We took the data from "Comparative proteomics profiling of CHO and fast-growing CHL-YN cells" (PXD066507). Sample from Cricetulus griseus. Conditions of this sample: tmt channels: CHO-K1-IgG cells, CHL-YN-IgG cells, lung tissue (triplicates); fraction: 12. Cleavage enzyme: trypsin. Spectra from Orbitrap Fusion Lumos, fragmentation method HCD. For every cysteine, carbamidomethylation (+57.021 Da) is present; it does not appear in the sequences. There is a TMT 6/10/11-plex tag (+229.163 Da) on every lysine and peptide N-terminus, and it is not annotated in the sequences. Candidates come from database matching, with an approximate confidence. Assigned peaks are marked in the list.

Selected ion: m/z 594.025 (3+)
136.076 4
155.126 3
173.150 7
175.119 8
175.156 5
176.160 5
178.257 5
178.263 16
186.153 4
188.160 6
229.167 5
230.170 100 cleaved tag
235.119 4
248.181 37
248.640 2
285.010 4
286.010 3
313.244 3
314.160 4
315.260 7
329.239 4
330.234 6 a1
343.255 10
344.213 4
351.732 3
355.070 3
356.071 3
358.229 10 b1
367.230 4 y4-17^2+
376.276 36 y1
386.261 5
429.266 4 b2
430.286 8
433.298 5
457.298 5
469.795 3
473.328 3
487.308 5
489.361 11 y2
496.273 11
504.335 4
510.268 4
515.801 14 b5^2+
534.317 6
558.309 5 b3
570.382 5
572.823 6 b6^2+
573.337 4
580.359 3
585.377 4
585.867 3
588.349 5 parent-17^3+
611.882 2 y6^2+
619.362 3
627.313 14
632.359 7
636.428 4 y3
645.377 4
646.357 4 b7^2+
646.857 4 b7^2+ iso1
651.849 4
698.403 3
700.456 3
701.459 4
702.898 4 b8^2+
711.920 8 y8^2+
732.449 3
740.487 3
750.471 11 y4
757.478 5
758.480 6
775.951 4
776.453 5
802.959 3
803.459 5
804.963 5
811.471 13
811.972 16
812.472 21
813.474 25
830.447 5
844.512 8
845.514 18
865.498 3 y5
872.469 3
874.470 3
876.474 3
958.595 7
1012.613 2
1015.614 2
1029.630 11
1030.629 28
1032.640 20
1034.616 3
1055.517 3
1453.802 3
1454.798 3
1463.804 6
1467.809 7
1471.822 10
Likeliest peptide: QAEKDNFLK, probability 99%
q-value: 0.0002 | Neutral mass: 1779.053 Da | Residues whose order the peaks leave open: none